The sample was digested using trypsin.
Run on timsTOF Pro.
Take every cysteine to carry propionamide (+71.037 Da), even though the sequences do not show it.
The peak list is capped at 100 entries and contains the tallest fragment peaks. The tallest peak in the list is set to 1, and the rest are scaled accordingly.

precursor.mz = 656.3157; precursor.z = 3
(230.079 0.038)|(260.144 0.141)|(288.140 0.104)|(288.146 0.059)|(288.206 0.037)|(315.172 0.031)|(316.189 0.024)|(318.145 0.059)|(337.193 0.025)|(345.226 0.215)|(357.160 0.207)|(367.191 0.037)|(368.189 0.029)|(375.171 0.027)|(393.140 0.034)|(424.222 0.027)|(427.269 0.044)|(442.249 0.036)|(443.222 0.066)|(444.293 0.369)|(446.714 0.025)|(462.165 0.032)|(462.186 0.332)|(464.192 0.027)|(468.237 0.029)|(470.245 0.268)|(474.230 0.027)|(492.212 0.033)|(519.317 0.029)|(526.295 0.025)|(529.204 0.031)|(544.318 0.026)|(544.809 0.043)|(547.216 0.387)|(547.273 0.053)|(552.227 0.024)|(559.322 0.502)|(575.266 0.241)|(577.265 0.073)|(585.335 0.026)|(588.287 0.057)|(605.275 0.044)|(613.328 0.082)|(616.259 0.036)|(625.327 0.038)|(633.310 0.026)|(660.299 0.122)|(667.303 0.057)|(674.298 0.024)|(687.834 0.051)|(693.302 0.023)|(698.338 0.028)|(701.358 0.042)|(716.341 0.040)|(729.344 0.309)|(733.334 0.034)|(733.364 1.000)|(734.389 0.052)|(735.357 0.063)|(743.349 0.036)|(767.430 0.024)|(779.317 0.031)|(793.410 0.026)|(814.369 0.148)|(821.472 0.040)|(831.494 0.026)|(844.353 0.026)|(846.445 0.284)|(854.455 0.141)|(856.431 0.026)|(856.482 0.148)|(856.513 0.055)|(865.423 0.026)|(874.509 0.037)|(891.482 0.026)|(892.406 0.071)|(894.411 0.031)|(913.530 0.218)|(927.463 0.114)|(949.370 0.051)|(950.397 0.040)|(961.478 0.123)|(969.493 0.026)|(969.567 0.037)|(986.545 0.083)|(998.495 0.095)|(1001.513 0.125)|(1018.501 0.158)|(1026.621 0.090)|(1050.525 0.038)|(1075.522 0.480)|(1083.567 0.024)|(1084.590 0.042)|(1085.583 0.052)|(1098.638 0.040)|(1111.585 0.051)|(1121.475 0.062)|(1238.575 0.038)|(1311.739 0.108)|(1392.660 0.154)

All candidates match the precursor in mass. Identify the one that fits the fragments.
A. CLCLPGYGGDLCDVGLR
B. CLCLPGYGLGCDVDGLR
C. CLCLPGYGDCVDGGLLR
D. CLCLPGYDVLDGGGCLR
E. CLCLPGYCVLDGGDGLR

A (CLCLPGYGGDLCDVGLR).

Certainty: near certain, 99%
Interpreted peaks:
- y_6, 733.36
- y_5, 559.32
- y_10, 1075.52
- int(PGYGGD), 547.22
- y_4, 444.29
- b_3, 462.19
- b_6, 729.34
- y_7, 846.45
- b_4, 575.27
- y_3, 345.23
- y_9, 1018.50
- y_13, 1392.66
- a_2, 260.14
- y_8, 961.48
- b_2, 288.14
- b_7, 892.41
- b_10, 1121.48
- int(PGY), 318.15
- a_4, 547.27
- y_13-H2O^2+, 687.83
- y_4-NH3, 427.27
- y_6-NH3, 716.34
- int(GGD), 230.08
- y_11, 1238.58
- y_2, 288.21
- y_6^2+, 367.19
- int(YGGD), 393.14